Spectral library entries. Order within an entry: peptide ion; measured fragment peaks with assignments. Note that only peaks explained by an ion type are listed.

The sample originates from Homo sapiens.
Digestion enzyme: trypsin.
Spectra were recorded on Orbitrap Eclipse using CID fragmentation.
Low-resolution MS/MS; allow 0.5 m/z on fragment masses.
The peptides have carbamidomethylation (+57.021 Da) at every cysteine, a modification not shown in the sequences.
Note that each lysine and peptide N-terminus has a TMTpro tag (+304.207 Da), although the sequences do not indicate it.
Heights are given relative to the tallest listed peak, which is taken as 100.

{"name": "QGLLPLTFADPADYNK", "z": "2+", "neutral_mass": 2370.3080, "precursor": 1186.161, "mz": [451.27, 490.27, 565.35, 575.36, 603.34, 604.39, 688.45, 716.44, 717.44, 728.36, 729.39, 843.43, 926.56, 927.55, 993.50, 994.41, 1009.55, 1010.63, 1011.46, 1012.42, 1027.56, 1028.56, 1126.47, 1127.48, 1156.61, 1197.52, 1245.62, 1246.62, 1342.66, 1344.59, 1345.53, 1360.69, 1361.69, 1445.61, 1446.64, 1528.73, 1637.72, 1643.79, 1644.82, 1655.77, 1656.74, 1768.75, 1769.82, 1806.74, 1938.85, 1939.85], "h": [4, 6, 4, 7, 23, 3, 4, 53, 10, 18, 3, 5, 11, 3, 3, 4, 2, 6, 100, 25, 8, 3, 12, 3, 6, 3, 9, 4, 2, 10, 3, 69, 29, 11, 4, 3, 3, 13, 6, 51, 26, 8, 5, 3, 5, 4], "ion": ["y_1", "b_2", "y_2", "a_3", "b_3", "b_3 13C", "a_4", "b_4", "b_4 13C", "y_3", "y_3 13C", "y_4", "b_6", "b_6 13C", "y_6-H2O", "y_6-NH3", "b_7-H2O", "b_7-NH3", "y_6", "y_6 13C", "b_7", "b_7 13C", "y_7", "y_7 13C", "b_8-H2O", "y_8", "b_9", "b_9 13C", "b_10-H2O", "y_9", "y_9 13C", "b_10", "b_10 13C", "y_10", "y_10 13C", "b_12", "y_12-H2O", "b_13", "b_13 13C", "y_12", "y_12 13C", "y_13", "y_13 13C", "b_14", "y_15", "y_15 13C"]}
Reliability: secure

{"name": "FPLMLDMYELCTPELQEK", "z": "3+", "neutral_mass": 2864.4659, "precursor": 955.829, "mz": [451.30, 524.50, 577.04, 580.36, 581.37, 655.00, 658.28, 708.41, 709.39, 711.59, 723.12, 779.70, 821.52, 859.71, 910.20, 1047.59, 1048.60, 1079.81, 1148.68, 1149.64, 1152.55, 1153.63, 1308.66], "h": [26, 37, 18, 23, 11, 10, 20, 30, 11, 14, 76, 100, 12, 9, 20, 98, 66, 13, 32, 23, 17, 14, 13], "ion": ["y_1", "y_6 2+", "b_7 2+", "y_2", "y_2 13C", "y_8 2+", "b_8 2+", "y_3", "y_3 13C", "y_9 2+", "b_9 2+", "b_10 2+", "y_4", "b_11 2+", "b_12 2+", "y_6", "y_6 13C", "b_15 2+", "y_7", "y_7 13C", "b_7", "b_7 13C", "y_8"]}
Reliability: secure